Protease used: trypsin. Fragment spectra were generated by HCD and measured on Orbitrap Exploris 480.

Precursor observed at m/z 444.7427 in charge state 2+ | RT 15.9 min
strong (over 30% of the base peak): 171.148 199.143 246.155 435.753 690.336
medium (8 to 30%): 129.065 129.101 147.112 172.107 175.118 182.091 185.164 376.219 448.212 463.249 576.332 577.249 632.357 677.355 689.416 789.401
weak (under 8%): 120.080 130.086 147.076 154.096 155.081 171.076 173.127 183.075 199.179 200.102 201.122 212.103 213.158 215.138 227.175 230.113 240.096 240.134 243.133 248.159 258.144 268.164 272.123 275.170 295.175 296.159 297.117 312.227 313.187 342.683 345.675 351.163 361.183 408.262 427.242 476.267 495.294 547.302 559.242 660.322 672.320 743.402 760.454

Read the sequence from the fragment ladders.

The 2+ precursor ion, m/z 444.7427, has neutral mass 887.471 Da.

The y series goes from the C-terminus, and its starting value is water plus a proton (19.018):
y1 175.118: +156.100 = R
y2 246.155: +71.037 = A
y3 361.183: +115.028 = D
y4 448.212: +87.029 = S
y5 577.249: +129.037 = E
y6 690.336: +113.087 = L/I
y7 789.401: +99.065 = V
The last y ion falls 99.08 short of MH+, which corresponds to V

Here is the b series, read from the N-terminus and starting from a proton (1.007):
b2 199.143: +198.136 = a mass that would fit V + V
b3 312.227: +113.084 = L/I

The matching sequence is VVLESDAR, which has a calculated mass of 887.471 Da. Note that the steps do not separate L from I.

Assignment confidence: almost certain
Peaks accounted for:
  171.148 a2
  175.118 y1
  185.164 internal-VL-CO
  199.143 b2
  213.158 internal-VL
  215.138 internal-LE-CO
  243.133 internal-LE
  246.155 y2
  312.227 b3
  345.675 y6^2
  361.183 y3
  448.212 y4
  559.242 y5-H2O
  577.249 y5
  672.320 y6-H2O
  690.336 y6
  789.401 y7